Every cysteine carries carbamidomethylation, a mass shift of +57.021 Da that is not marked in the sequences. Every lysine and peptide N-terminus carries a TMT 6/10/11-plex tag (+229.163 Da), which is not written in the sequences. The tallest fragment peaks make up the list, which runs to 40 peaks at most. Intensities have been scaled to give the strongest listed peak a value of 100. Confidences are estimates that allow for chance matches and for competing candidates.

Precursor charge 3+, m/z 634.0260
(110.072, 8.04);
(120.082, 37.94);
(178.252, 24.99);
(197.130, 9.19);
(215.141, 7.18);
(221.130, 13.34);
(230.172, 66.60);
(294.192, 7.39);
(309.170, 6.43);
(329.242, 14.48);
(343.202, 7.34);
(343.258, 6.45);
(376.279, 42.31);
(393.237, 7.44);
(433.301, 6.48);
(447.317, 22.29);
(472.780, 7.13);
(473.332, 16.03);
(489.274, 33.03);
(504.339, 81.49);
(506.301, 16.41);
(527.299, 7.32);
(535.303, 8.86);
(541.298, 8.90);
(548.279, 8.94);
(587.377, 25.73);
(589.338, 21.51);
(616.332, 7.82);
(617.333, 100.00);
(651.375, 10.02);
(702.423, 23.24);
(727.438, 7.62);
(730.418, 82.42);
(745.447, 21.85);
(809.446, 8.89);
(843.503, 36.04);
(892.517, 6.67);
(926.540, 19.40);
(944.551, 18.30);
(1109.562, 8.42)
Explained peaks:
376.279 y1
447.317 y2
504.339 y3
651.375 y4
809.446 y6
329.242 b1
489.274 b2
617.333 b3
730.418 b4
843.503 b5
944.551 b6
587.377 y4-CH4SO
745.447 y6-CH4SO
892.517 y7-CH4SO
926.540 b6-H2O
589.338 a3
702.423 a4
197.130 int IT-H2O
215.141 int IT
120.082 imm F
230.172 intact tag
Leading candidate: VCQIITFGTM[Oxidation]GAK
Assignment confidence: 99%
Modifications: oxidation on M10; Chemical formula: C78[13C]8H144N18[15N]2O23S2; Calculated mass: 1899.0364 Da; Precursor mass error: +10.4 ppm; Explained intensity: 79%; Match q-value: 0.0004; Protein's organism: Desulfitobacterium hafniense; Precursor neutral mass: 1899.056 Da; Order not shown by the fragments: G8-T9

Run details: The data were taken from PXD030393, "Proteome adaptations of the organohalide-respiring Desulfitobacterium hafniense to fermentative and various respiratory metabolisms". Sample organism: Desulfitobacterium hafniense DCB-2. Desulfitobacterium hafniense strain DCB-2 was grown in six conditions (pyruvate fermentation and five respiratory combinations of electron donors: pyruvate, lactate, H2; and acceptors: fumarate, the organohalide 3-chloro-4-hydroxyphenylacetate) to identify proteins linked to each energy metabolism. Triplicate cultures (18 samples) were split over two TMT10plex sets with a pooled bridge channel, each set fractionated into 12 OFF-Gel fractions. Recorded for this sample: strain: DCB-2; material: cells; extract: OFF-Gel peptide fraction; fraction: 12. Digestion: trypsin. Fragment spectra were generated by HCD and measured on Orbitrap Fusion Lumos.